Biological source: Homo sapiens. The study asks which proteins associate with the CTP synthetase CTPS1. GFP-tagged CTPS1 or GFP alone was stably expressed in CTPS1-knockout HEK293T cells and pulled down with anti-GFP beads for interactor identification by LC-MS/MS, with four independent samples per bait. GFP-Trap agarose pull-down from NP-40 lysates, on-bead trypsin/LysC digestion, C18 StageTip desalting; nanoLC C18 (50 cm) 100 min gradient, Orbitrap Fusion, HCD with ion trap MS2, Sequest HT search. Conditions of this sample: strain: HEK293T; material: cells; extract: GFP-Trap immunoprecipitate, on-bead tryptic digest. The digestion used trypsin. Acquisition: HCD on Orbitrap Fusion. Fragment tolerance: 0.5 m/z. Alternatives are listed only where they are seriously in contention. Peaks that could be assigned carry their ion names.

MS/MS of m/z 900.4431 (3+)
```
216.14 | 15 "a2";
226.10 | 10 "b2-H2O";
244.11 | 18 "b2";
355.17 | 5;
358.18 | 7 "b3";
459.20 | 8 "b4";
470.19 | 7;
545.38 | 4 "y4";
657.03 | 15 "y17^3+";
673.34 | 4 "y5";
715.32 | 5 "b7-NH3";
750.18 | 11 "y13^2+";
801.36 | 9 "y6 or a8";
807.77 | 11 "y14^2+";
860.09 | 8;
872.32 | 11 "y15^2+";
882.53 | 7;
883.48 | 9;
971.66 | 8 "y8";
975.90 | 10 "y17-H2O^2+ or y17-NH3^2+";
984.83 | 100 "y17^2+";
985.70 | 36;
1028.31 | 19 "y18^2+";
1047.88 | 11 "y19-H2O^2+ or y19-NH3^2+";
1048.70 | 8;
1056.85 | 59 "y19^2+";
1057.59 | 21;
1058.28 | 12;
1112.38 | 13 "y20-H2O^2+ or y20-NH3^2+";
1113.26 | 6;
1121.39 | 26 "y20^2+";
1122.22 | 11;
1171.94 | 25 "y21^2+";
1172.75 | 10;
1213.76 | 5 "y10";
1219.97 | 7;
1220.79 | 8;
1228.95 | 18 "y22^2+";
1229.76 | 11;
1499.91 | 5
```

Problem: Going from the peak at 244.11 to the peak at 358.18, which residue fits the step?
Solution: Measured gap 114.07 versus residue mass 114.04: a match to asparagine (N).

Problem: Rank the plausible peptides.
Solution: NENTEGSPQEDGVELEGLKQRLEK
Confidence: 0.99